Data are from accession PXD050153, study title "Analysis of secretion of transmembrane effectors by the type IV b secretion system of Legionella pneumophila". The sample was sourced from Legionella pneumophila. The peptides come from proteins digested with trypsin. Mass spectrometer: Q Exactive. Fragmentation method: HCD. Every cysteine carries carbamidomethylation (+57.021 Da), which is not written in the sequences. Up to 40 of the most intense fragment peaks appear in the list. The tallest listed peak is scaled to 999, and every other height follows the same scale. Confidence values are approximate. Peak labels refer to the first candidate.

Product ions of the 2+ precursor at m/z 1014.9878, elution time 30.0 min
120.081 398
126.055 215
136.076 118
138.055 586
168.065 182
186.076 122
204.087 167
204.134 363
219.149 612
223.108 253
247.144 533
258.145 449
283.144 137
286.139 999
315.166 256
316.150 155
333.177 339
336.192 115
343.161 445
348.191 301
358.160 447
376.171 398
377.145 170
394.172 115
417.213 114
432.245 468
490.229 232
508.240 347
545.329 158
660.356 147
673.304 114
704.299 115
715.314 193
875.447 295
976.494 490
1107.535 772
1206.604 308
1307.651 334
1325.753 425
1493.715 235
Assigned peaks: 204.134 [y2 +GK]; 333.177 [y3 +E]; 432.245 [y4 +V]; 545.329 [y5 +I]; 660.356 [y6 +D]; 875.447 [y8 +SQ]; 976.494 [y9 +T]; 1107.535 [y10 +M]; 1206.604 [y11 +V]; 1307.651 [y12 +T]; 1493.715 [y14 +GE]; 247.144 [b2 +FV]; 348.191 [b3 +T]; 315.166 [y3-H2O]; 316.150 [y3-NH3]; 417.213 [b4-H2O]; 219.149 [a2]; 286.139 [int VEG]; 120.081 [Imm-F]
Candidate sequences:
#1 FVTSTGETVMTSQDIVEGK	strong, 90%
Elemental formula: C86H141N21O33S
Theoretical neutral mass: 2027.9721 Da
Precursor error: -5.5 ppm
Bond coverage: 13 of 18
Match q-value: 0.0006
Precursor neutral mass: 2027.961 Da